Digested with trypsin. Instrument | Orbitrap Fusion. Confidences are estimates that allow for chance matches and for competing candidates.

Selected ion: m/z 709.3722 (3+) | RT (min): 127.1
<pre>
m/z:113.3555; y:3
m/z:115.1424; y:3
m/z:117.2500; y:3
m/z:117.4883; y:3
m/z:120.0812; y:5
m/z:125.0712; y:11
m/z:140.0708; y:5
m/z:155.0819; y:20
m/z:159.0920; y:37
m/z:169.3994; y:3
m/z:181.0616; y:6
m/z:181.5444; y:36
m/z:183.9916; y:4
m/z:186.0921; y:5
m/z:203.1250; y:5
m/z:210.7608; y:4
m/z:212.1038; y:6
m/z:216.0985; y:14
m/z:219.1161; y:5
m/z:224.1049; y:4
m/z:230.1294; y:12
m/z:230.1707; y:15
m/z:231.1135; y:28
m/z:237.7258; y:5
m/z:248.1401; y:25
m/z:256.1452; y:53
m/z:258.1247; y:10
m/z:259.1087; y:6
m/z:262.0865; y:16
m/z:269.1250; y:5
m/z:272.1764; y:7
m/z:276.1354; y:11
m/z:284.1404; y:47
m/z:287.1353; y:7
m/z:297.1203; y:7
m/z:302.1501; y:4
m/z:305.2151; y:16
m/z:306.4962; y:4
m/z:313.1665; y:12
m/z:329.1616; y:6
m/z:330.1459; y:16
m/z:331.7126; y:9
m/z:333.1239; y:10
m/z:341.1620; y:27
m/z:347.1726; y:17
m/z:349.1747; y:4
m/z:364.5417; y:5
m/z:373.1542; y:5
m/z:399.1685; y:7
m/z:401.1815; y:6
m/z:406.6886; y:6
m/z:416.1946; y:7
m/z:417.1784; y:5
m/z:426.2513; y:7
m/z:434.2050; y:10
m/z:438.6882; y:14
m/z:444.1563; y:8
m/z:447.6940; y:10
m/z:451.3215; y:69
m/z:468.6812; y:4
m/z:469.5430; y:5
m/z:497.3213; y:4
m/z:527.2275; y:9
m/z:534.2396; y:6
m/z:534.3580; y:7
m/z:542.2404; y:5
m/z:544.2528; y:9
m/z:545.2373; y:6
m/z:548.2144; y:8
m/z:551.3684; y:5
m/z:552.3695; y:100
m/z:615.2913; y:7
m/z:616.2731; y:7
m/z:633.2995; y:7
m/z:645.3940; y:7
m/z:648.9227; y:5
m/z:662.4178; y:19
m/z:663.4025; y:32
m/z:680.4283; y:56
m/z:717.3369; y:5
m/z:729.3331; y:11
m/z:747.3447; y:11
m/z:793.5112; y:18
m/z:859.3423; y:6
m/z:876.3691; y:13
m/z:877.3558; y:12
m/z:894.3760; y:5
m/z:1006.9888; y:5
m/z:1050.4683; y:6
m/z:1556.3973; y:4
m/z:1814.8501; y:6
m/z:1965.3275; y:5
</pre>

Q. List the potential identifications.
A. QFASQANM[+15.9949]VGPWIQTK[+304.2071]
Match probability: 99%

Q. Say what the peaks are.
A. {"imm F": 120.0812, "int. GP": 155.0819, "imm W": 159.0920, "int. SQ": 216.0985, "a2": 248.1401, "int. PW-CO": 256.1452, "b2-H2O": 258.1247, "b2-NH3": 259.1087, "int. NM[+15.9949]": 262.0865, "int. ASQ-H2O": 269.1250, "b2": 276.1354, "int. PW": 284.1404, "int. ASQ": 287.1353, "whole tag": 305.2151, "b3-H2O": 329.1616, "b3-NH3": 330.1459, "y3-H2O++": 331.7126, "int. ANM[+15.9949]": 333.1239, "int. GPW": 341.1620, "b3": 347.1726, "int. SQAN": 401.1815, "b4-H2O": 416.1946, "b4-NH3": 417.1784, "b4": 434.2050, "y1": 451.3215, "y2-H2O": 534.3580, "b5-H2O": 544.2528, "b5-NH3": 545.2373, "y2": 552.3695, "b6-H2O": 615.2913, "b6-NH3": 616.2731, "b6": 633.2995, "y3-H2O": 662.4178, "y3-NH3": 663.4025, "y3": 680.4283, "b7-H2O": 729.3331, "b7": 747.3447, "y4": 793.5112, "b8-H2O": 876.3691, "b8-NH3": 877.3558, "b8": 894.3760, "b10": 1050.4683}

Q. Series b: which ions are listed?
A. b2, b3, b4, b6, b7, b8 and b10.

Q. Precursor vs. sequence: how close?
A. Theory gives m/z 709.3723; the error is then -0.2 ppm.

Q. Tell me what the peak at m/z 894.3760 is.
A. m/z 894.3760 is b8: the first 8 residues (QFASQANM), charge 1+.